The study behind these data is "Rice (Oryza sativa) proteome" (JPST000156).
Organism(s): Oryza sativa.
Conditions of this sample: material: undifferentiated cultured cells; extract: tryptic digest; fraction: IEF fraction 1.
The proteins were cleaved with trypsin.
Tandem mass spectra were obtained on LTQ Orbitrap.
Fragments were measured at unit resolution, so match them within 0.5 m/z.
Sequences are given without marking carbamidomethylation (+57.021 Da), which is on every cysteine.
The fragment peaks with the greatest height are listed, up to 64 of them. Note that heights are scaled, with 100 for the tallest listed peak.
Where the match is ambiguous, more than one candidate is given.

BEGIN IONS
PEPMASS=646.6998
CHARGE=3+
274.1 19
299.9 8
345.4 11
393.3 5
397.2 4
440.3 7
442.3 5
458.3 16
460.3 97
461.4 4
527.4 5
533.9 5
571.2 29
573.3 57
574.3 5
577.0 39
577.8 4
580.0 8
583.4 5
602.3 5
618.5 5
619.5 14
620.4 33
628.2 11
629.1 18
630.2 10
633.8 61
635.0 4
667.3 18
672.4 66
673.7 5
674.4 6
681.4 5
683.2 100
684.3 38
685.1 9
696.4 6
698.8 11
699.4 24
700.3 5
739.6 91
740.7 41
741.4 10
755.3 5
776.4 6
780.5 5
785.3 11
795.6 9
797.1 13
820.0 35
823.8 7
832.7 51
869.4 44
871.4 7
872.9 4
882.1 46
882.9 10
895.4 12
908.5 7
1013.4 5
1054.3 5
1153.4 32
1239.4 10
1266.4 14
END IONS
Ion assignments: 274.1 is y(2) | 345.4 is y(3) | 393.3 is y(7)++ | 440.3 is b(5)-H2O | 442.3 is y(4)-H2O | 458.3 is b(5) | 460.3 is y(4) | 461.4 is y(4) isotope | 571.2 is b(6) | 573.3 is y(5) | 574.3 is y(5) isotope | 577.0 is b(11)++ | 620.4 is y(11)++ | 633.8 is b(12)++ | 672.4 is y(6) | 674.4 is b(13)-H2O++ | 681.4 is b(7)-H2O | 683.2 is b(13)++ | 699.4 is b(7) | 700.3 is b(7) isotope | 739.6 is b(14)++ | 776.4 is y(14)++ | 785.3 is y(7) | 820.0 is y(15)++ | 832.7 is b(16)++ | 869.4 is y(16)++ | 908.5 is b(9)-NH3 | 1013.4 is y(9) | 1153.4 is b(11)
Interpretation: SLVSALQPEEVLVLDAVR (confident)
Modified residues: none | Formula: C86H148N22O28 | Calculated mass: 1937.0833 Da | Mass error: -3.0 ppm | Explained intensity: 69% | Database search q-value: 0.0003 | Observed mass: 1937.078 Da